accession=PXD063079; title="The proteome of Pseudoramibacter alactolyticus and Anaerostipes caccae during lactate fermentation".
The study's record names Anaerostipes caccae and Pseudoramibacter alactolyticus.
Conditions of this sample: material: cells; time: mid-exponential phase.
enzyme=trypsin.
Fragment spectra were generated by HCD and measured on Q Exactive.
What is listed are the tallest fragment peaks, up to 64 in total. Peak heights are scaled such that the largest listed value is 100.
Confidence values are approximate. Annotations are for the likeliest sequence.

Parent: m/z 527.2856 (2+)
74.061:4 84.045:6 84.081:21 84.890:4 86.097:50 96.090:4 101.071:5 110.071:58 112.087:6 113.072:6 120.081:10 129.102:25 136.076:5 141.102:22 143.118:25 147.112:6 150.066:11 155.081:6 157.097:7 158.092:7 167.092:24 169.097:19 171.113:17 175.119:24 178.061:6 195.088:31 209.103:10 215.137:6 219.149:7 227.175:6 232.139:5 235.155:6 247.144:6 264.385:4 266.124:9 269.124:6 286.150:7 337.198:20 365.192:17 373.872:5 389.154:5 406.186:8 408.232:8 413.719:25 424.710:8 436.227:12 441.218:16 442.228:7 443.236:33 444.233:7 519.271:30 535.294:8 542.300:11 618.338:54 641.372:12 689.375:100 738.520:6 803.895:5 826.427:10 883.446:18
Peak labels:
* 86.097 = imm L/I
* 110.071 = imm H
* 112.087 = imm R-NH3
* 143.118 = a2
* 158.092 = y1-NH3
* 167.092 = int(GH-CO)
* 171.113 = b2
* 175.119 = y1
* 195.088 = int(GH)
* 209.103 = int(HA)
* 266.124 = int(GHA)
* 337.198 = a4
* 365.192 = b4
* 389.154 = y3-NH3
* 406.186 = y3
* 408.232 = a5
* 413.719 = y7++
* 436.227 = b5
* 442.228 = y8++
* 519.271 = y4
* 535.294 = b6
* 618.338 = y5
* 689.375 = y6
* 826.427 = y7
* 883.446 = y8
Proposed sequence: GLGHAVLC(+57.02)AR
Conf.: 0.99
Also possible: none found
Monoisotopic mass: 1052.5549 Da
Error: +1.6 ppm
Explained intensity: 64%
Protein match: UTP--glucose-1-phosphate uridylyltransferase (galU, E6MIH4)
Protein positions: 110-119
Protein's organism: Pseudoramibacter alactolyticus
Neutral mass: 1052.557 Da